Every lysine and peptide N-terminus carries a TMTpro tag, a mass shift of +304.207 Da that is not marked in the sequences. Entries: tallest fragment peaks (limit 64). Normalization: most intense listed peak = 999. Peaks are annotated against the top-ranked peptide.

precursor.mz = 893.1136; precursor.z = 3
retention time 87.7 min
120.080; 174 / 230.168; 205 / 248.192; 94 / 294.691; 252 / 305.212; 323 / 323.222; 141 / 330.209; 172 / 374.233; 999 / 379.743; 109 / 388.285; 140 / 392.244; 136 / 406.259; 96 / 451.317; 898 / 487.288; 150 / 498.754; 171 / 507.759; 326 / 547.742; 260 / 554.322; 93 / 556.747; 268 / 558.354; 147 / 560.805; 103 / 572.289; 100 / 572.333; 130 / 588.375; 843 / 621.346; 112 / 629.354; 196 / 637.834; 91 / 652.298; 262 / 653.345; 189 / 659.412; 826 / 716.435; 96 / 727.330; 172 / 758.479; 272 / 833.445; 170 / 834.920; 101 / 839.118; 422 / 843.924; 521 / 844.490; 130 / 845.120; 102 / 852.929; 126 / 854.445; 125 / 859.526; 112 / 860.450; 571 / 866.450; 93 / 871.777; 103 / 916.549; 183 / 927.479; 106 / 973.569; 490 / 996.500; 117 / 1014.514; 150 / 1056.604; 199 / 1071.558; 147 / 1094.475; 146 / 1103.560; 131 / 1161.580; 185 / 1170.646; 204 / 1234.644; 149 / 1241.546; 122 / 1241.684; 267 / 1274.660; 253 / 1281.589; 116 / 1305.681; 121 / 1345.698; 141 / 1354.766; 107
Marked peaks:
451.32	y1
588.38	y2
294.69	y2^2
659.41	y3
330.21	y3^2
758.48	y4
379.74	y4^2
859.53	y5
916.55	y6
973.57	y7
487.29	y7^2
560.81	y8^2
1234.64	y9
1305.68	y10
653.35	y10^2
927.48	y15^2
1103.56	y19^2
727.33	b4
1056.60	y8-CH4SO
1170.65	y9-CH4SO
1241.68	y10-CH4SO
621.35	y10-CH4SO^2
1354.77	y11-CH4SO
1071.56	y19-CH4SO^2
572.33	b3-H3PO4
652.30	b3-H2O
629.35	b4-H3PO4
1014.51	b8-H3PO4
1094.48	b8-H2O
1161.58	b9-H3PO4
1241.55	b9-H2O
1274.66	b10-H3PO4
1345.70	b11-H3PO4
860.45	p-H3PO4^3
871.78	p-CH4SO^3
120.08	imm. F
305.21	whole tag
Sequences that fit: {"S[Phospho]PTGPSNSFLANM[Oxidation]GGTVAHK": "95%"}
Modifications: phosphorylation on S1 and oxidation on M13
Elemental formula: C100[13C]14H184N27[15N]4O38PS
Order taken from the database: P2-G4, S6-L10

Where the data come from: Phosphoproteomics runs (pSer/pThr/pTyr) of TMT-labelled multiplexed samples, acquired in several TMT batches, each fractionated before LC-MS. Sample conditions: fraction: 7. The digesting enzyme was trypsin. How were the ions fragmented? By HCD.